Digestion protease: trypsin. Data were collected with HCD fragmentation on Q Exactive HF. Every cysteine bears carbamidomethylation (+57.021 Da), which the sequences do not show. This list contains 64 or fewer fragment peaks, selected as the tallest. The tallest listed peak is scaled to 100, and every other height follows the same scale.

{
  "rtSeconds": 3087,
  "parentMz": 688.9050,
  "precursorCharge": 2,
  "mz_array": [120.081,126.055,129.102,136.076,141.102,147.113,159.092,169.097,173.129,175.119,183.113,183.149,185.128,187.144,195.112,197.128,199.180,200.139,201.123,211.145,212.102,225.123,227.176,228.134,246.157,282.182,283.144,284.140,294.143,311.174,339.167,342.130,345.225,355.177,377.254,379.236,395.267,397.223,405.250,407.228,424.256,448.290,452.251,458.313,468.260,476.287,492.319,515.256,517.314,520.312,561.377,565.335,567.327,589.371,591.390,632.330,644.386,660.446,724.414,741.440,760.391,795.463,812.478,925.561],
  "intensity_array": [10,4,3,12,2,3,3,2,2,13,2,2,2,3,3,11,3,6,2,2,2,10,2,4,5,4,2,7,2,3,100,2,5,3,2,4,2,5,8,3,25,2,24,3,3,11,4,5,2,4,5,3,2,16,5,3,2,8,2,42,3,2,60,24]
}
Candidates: {"[Gln->pyro-Glu]-QLNLIAPWIVAR": 0.99}
Calculated monoisotopic mass: 1375.7976 Da; Share of listed intensity explained: 72%; Cleavages seen: 10 of 11; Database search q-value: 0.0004; Observed mass: 1375.795 Da
Fragment ions: 175.119: y1; 246.157: y2; 345.225: y3; 458.313: y4; 644.386: y5; 741.440: y6; 812.478: y7; 925.561: y8; 225.123: b2; 339.167: b3; 452.251: b4; 565.335: b5; 724.414: y6-NH3; 197.128: a2; 311.174: a3; 424.256: a4; 141.102: int. AP-CO; 169.097: int. AP; 185.128: int. IA; 199.180: int. LI-CO; 200.139: int. LN-CO; 227.176: int. LI; 228.134: int. LN; 282.182: int. IAP; 284.140: int. PW; 355.177: int. APW; 395.267: int. LIAP; 397.223: int. PWI; 468.260: int. IAPW; 567.327: int. PWIVA; 159.092: Imm-W